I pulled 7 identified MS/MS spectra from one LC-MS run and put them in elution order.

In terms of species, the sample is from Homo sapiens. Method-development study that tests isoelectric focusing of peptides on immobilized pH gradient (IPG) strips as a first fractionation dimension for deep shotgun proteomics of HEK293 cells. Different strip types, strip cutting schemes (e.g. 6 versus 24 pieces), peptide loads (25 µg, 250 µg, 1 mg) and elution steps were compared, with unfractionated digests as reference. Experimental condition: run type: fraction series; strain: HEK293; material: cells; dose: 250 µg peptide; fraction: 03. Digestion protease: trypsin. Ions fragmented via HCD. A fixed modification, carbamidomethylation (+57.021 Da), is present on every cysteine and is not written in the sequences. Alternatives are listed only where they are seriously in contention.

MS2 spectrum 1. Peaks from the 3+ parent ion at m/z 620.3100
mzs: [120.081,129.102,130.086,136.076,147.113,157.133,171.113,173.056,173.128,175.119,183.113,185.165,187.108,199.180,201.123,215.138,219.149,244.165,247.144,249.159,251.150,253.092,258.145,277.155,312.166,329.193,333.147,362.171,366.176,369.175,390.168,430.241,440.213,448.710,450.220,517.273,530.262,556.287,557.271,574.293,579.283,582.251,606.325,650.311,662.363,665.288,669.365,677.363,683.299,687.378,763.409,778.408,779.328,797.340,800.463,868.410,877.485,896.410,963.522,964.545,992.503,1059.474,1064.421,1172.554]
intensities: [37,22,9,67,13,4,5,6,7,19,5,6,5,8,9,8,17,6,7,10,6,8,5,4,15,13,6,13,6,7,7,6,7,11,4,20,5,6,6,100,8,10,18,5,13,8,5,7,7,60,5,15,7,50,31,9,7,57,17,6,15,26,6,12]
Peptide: HDLSETNVYLIGSTPGR, 99%
Annotation: 175.119: y1 | 329.193: y3 | 430.241: y4 | 517.273: y5 | 574.293: y6 | 687.378: y7 | 800.463: y8 | 963.522: y9 | 253.092: b2 | 366.176: b3 | 582.251: b5 | 683.299: b6 | 797.340: b7 | 896.410: b8 | 448.710: b8²⁺ | 1059.474: b9 | 1172.554: b10 | 312.166: y3-NH3 | 556.287: y6-H2O | 557.271: y6-NH3 | 669.365: y7-H2O | 665.288: b6-H2O | 333.147: b6-H2O²⁺ | 779.328: b7-H2O | 390.168: b7-H2O²⁺ | 868.410: a8 | 171.113: int(IG) | 173.128: int(LS-CO) | 183.113: int(LS-H2O) | 201.123: int(LS) | 249.159: int(YL-CO) | 258.145: int(IGS) | 277.155: int(YL) | 136.076: imm(Y)

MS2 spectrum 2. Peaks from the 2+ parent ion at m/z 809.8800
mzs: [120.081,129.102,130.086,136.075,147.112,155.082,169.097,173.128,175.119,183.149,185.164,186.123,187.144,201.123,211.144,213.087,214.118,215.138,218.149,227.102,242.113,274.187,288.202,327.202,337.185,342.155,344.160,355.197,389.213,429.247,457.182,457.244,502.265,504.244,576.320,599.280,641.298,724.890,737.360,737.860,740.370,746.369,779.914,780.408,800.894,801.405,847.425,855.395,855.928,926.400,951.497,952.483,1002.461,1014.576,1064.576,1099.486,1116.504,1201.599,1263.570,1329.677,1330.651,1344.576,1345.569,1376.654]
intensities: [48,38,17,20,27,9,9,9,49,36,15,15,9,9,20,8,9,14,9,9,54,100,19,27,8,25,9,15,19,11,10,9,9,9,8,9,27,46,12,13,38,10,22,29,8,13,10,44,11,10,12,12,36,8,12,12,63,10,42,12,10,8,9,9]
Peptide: SGPLFNFDVHDDVR isolated at M+1, 90%
Annotation: 175.119: y1 | 274.187: y2 | 389.213: y3 | 504.244: y4 | 641.298: y5 | 740.370: y6 | 855.395: y7 | 1002.461: y8 | 1116.504: y9 | 1263.570: y10 | 1376.654: y11 | 737.360: y12²⁺ | 242.113: b3 | 355.197: b4 | 502.265: b5 | 1344.576: b12 | 1099.486: y9-NH3 | 337.185: b4-H2O | 599.280: b6-NH3 | 214.118: a3 | 327.202: a4 | 155.082: int(GP) | 183.149: int(PL-CO) | 211.144: int(PL) | 120.081: imm(F) | 737.860: y12²⁺ M+1 | 1345.569: b12 M+1

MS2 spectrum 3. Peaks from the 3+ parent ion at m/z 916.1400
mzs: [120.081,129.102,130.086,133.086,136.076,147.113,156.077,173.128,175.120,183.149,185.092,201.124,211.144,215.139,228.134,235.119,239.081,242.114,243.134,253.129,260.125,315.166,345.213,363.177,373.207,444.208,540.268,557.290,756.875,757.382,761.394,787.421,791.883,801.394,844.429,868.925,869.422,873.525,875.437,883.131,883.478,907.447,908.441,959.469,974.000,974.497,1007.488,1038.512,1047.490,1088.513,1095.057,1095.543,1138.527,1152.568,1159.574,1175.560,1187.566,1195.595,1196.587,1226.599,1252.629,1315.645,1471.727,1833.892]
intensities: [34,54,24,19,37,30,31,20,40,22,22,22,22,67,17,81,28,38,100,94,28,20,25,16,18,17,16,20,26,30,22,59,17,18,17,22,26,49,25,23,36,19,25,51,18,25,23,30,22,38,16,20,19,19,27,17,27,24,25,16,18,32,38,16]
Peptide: LELSNLEIPHQGVQVEGDGFSHAIR isolated at M+1, 90%
Annotation: 175.120: y1 | 787.421: y7 | 959.469: y9 | 1088.513: y10 | 1187.566: y11 | 1315.645: y12 | 1471.727: y14 | 868.925: y16²⁺ | 1833.892: y17 | 974.000: y18²⁺ | 1038.512: y19²⁺ | 1095.057: y20²⁺ | 1195.595: y22²⁺ | 243.134: b2 | 557.290: b5 | 791.883: y15-NH3²⁺ | 908.441: y17-H2O²⁺ | 540.268: b5-NH3 | 215.139: a2 | 315.166: int(LSN) | 363.177: int(PHQ) | 444.208: int(ELSN) | 120.081: imm(F) | 869.422: y16²⁺ M+1 | 974.497: y18²⁺ M+1

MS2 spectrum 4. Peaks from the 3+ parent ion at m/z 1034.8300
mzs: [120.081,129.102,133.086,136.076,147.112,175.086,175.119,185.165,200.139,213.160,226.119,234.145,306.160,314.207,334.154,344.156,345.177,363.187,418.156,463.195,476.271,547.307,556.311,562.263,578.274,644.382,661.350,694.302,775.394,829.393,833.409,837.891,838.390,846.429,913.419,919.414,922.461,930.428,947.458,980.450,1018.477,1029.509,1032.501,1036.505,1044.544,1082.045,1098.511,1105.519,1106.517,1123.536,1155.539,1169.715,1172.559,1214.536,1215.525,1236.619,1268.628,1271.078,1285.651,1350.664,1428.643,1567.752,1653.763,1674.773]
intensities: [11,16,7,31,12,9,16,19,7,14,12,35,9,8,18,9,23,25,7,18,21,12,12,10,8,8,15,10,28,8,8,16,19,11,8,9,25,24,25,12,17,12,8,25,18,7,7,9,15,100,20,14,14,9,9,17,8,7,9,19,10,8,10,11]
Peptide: VITNQYNNPAGLYSSENISNFNNALESK isolated at M+1, 90%
Annotation: 147.112: y1 | 234.145: y2 | 363.187: y3 | 476.271: y4 | 547.307: y5 | 661.350: y6 | 775.394: y7 | 922.461: y8 | 1036.505: y9 | 1123.536: y10 | 1236.619: y11 | 1350.664: y12 | 1653.763: y15 | 213.160: b2 | 314.207: b3 | 556.311: b5 | 833.409: b7 | 947.458: b8 | 1172.559: b11 | 1285.651: b12 | 129.102: y1-H2O | 345.177: y3-H2O | 1105.519: y10-H2O | 1106.517: y10-NH3 | 930.428: b8-NH3 | 1098.511: b10-NH3 | 1155.539: b11-NH3 | 1268.628: b12-NH3 | 185.165: a2 | 226.119: int(PAG) | 344.156: int(TNQ) | 418.156: int(SSEN) | 463.195: int(SNFN) | 120.081: imm(F) | 136.076: imm(Y)

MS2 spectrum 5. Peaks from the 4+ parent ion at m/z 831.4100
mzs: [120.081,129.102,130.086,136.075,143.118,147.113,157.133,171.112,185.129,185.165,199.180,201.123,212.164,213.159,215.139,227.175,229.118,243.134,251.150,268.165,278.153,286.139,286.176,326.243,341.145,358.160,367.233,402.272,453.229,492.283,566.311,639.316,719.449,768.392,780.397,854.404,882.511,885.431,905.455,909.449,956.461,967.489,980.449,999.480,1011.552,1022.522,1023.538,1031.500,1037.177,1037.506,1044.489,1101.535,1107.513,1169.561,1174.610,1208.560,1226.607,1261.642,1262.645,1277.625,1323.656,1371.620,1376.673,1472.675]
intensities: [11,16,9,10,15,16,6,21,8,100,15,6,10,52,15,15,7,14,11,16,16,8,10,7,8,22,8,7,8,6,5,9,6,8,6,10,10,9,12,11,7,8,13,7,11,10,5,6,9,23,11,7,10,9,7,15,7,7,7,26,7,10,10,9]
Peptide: VILEDVAMLHIKPDQFTYTSDHFETIMK isolated at M+1, 90%
Annotation: 147.113: y1 | 278.153: y2 | 492.283: y4 | 768.392: y6 | 905.455: y7 | 453.229: y7²⁺ | 1107.513: y9 | 1208.560: y10 | 1371.620: y11 | 1472.675: y12 | 980.449: y16²⁺ | 1044.489: y17²⁺ | 1169.561: y19²⁺ | 1376.673: y23²⁺ | 956.461: y24³⁺ | 999.480: y25³⁺ | 1037.177: y26³⁺ | 213.159: b2 | 326.243: b3 | 1277.625: b22²⁺ | 129.102: y1-H2O | 130.086: y1-NH3 | 185.165: a2 | 143.118: int(VA-CO) | 171.112: int(VA) | 199.180: int(IL-CO) | 215.139: int(TI) | 227.175: int(IL) | 243.134: int(LE) | 251.150: int(LH) | 286.139: int(DVA) | 341.145: int(PDQ) | 358.160: int(LED) | 120.081: imm(F) | 136.075: imm(Y) | 1037.506: y26³⁺ M+1

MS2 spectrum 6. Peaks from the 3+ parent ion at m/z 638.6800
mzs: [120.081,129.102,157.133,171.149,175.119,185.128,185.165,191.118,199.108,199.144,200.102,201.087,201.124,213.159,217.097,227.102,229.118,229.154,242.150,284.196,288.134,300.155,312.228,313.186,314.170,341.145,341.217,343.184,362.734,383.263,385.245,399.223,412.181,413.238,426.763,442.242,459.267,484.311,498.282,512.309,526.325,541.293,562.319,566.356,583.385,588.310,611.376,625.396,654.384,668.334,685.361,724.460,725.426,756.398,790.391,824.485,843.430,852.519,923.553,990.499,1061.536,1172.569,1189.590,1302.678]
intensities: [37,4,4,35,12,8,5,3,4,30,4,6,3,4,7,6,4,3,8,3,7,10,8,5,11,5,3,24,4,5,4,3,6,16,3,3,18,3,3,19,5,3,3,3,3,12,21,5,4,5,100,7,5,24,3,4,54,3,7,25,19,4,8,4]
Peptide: VVLAEVIQAFSAPENAVR isolated at M+1, 90%
Annotation: 175.119: y1 | 459.267: y4 | 588.310: y5 | 685.361: y6 | 343.184: y6²⁺ | 756.398: y7 | 843.430: y8 | 990.499: y9 | 1061.536: y10 | 1189.590: y11 | 1302.678: y12 | 199.144: b2 | 312.228: b3 | 383.263: b4 | 512.309: b5 | 611.376: b6 | 724.460: b7 | 852.519: b8 | 923.553: b9 | 442.242: y4-NH3 | 668.334: y6-NH3 | 1172.569: y11-NH3 | 171.149: a2 | 484.311: a5 | 157.133: int(LA-CO) | 185.128: int(LA) | 185.165: int(VL-CO) | 199.108: int(PE-CO) | 200.102: int(QA) | 201.087: int(AE) | 201.124: int(EV-CO) | 213.159: int(VL) | 227.102: int(PE) | 229.118: int(EV) | 242.150: int(IQ) | 284.196: int(VLA) | 300.155: int(AEV) | 313.186: int(IQA) | 314.170: int(LAE) | 341.145: int(PEN) | 341.217: int(VIQ) | 412.181: int(APEN) | 413.238: int(VLAE) | 120.081: imm(F)

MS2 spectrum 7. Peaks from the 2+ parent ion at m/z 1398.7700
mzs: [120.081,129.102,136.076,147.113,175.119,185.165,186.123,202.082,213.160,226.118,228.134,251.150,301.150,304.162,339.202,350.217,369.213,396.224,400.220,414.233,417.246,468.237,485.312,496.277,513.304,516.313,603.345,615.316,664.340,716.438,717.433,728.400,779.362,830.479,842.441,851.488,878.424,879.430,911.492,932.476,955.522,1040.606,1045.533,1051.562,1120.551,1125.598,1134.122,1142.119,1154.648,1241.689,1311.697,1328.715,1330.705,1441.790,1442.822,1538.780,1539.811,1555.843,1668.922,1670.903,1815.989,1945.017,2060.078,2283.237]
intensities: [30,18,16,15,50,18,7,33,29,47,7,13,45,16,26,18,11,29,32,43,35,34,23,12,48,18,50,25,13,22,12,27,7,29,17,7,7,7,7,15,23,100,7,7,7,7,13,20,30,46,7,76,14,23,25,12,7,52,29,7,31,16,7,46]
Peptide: IVSNVPQLEFLNLSSNPLNLSVLER isolated at M+1, 90%
Annotation: 175.119: y1 | 304.162: y2 | 417.246: y3 | 516.313: y4 | 603.345: y5 | 716.438: y6 | 830.479: y7 | 1040.606: y9 | 1154.648: y10 | 1241.689: y11 | 1328.715: y12 | 1441.790: y13 | 1555.843: y14 | 1668.922: y15 | 1815.989: y16 | 1945.017: y17 | 2283.237: y20 | 1142.119: y20²⁺ | 213.160: b2 | 414.233: b4 | 513.304: b5 | 851.488: b8 | 400.220: y3-NH3 | 1311.697: y12-NH3 | 396.224: b4-H2O | 496.277: b5-NH3 | 185.165: a2 | 202.082: int(SN) | 226.118: int(PQ) | 228.134: int(LN) | 301.150: int(VSN) | 339.202: int(PQL) | 615.316: int(PQLEF) | 728.400: int(PQLEFL) | 120.081: imm(F)